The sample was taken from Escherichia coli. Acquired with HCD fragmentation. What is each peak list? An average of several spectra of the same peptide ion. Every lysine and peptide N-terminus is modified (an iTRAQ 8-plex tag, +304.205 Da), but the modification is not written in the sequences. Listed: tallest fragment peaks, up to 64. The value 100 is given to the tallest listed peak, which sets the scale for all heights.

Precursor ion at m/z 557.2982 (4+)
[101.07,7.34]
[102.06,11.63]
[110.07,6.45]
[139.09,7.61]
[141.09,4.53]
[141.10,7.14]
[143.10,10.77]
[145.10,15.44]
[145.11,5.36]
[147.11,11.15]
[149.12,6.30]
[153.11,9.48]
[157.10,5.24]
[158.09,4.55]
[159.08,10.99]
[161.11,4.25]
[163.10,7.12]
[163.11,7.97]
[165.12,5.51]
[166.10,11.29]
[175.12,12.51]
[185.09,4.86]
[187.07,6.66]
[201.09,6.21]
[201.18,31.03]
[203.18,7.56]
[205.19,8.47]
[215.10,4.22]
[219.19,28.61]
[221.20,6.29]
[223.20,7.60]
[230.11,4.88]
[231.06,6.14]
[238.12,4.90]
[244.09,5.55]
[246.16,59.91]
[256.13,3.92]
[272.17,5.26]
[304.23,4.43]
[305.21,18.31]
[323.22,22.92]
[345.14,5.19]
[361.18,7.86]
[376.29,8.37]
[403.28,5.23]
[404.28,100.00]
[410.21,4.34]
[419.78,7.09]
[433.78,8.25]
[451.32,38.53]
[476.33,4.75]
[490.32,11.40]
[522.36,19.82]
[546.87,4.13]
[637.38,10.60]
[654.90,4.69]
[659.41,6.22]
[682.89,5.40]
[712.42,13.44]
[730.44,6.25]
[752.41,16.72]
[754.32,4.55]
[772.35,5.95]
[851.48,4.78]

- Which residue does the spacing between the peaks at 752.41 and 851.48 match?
  Gap: 99.07 | Match: valine (V) | Residue mass: 99.07

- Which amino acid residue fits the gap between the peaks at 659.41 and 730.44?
  Gap: 71.03 | Match: alanine (A) | Residue mass: 71.04

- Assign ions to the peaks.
  y1+ 451.32
y2+ 522.36
y3+ 637.38
y4+ 752.41
y5+ 851.48
b1+ 404.28
b4+ 659.41
b5+ 730.44
a1+ 376.29
int. TGA 230.11
int. PTG-H2O 238.12
int. PTG 256.13
int. TQD 345.14
imm Q 101.07
imm E 102.06
tag ion 305.21

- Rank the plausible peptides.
  VPTGATTQDAEVDDAK [99%]

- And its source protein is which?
  L-asparaginase 2 (ansB, P00805), residues 295 to 310.

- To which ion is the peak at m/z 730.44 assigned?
  The peak at m/z 730.44 is b5+: the first 5 residues (VPTGA), charge 1+.

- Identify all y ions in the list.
  y1, y2, y3, y4 and y5.

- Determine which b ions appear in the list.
  b1, b4 and b5.